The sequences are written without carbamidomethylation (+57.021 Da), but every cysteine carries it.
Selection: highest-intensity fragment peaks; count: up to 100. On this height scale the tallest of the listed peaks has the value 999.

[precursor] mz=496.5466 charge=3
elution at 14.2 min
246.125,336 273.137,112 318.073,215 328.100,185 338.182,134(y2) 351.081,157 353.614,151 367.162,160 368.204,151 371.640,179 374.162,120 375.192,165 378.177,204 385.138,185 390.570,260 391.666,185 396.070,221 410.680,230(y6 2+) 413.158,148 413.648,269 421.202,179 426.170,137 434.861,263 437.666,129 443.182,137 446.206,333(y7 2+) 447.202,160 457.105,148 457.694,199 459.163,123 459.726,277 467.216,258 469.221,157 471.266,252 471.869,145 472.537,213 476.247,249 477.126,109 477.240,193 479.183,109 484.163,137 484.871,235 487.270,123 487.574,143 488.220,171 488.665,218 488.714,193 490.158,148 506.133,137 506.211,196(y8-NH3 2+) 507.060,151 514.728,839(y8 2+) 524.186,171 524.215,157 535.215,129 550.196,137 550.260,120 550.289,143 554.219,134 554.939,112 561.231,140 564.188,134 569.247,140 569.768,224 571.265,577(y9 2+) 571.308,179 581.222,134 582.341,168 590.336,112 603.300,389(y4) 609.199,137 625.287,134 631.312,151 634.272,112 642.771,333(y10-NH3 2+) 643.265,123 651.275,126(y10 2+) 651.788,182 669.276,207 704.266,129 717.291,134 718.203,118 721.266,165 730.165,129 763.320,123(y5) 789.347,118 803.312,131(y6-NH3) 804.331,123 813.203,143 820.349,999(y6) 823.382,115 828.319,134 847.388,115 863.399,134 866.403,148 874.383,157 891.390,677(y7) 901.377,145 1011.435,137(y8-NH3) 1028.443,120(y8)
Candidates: {"GECIHAGCQHYR": "99%"}
Elemental formula: C60H90N22O19S2
Monoisotopic mass: 1486.6194 Da
Mass error: -1.0 ppm
Intensity explained: 28%
Cleavages seen: 8 of 11
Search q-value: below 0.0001
From protein: ATP-dependent helicase, dinG family (CCNA_02118, A0A0H3C881)
Position in protein: 166-177
Precursor neutral mass: 1486.618 Da
Order taken from the database: G1-E2, Q9-H10, Y11-R12

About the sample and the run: The sample derives from Caulobacter vibrioides NA1000. Recorded for this sample: strain: NA1000; material: whole cells. Cleaved with trypsin. Recorded on timsTOF Pro.